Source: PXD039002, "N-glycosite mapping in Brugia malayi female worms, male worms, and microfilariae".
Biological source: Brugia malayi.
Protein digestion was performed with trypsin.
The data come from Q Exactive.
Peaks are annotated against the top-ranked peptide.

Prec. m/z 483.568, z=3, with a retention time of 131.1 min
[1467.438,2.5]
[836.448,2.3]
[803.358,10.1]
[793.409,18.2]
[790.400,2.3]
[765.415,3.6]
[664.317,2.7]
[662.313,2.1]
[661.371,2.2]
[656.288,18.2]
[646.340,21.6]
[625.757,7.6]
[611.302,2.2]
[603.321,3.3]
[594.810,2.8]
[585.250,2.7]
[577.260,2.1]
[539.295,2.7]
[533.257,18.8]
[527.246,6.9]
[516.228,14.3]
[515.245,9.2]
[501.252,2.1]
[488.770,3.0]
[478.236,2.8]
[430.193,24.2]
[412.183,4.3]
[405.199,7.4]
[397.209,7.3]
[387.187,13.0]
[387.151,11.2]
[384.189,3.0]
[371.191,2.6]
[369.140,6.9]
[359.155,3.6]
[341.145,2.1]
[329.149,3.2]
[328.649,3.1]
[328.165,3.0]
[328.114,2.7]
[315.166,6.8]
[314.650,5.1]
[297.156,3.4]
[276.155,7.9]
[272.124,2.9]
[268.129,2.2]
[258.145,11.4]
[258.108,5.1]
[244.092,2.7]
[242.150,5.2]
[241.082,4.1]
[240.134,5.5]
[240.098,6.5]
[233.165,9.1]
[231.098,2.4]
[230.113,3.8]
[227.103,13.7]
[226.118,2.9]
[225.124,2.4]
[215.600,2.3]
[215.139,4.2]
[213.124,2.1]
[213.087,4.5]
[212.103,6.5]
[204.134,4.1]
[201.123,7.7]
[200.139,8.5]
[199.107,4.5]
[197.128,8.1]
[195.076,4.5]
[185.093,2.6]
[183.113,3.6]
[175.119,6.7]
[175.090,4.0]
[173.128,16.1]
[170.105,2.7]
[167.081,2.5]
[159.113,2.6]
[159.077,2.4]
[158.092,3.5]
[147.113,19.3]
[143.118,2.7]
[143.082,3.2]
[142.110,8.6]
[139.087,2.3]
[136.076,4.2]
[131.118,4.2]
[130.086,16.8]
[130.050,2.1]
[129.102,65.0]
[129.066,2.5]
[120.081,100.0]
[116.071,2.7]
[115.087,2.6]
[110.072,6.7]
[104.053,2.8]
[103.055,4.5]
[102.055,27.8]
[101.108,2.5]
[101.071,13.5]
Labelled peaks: 101.071 = immonium Q; 101.108 = immonium K; 102.055 = immonium E; 120.081 = immonium F; 129.102 = y1-H2O; 130.086 = y1-NH3; 147.113 = y1; 183.113 = b2-NH3; 185.093 = DP-CO internal; 199.107 = PE-CO internal; 200.139 = b2; 213.087 = DP internal; 215.600 = b4 2+; 227.103 = PE internal; 230.113 = QE-CO internal; 240.098 = QE-H2O internal; 242.150 = LQ internal; 258.108 = QE internal; 258.145 = y2-H2O; 276.155 = y2; 297.156 = b3-H2O; 315.166 = b3; 328.114 = DDP internal; 328.649 = b6 2+; 359.155 = KDD internal; 369.140 = QEE-H2O internal; 371.191 = LQE internal; 387.151 = QEE internal; 387.187 = y3-H2O; 397.209 = y6 2+; 405.199 = y3; 412.183 = b4-H2O; 430.193 = b4; 501.252 = y8-H2O 2+; 515.245 = y4-H2O; 516.228 = y4-NH3; 527.246 = b5; 533.257 = y4; 646.340 = y5; 656.288 = b6; 793.409 = y6; 803.358 = b7
Ranked matches:
* AKDDPEFLQEEK (99%)
Mods: none; Bonds covered: 10 of 11; Protein match: NADH dehydrogenase [ubiquinone] 1 beta subcomplex subunit 10 (Bm4587, A0A0H5S1U2); Protein positions: 245-256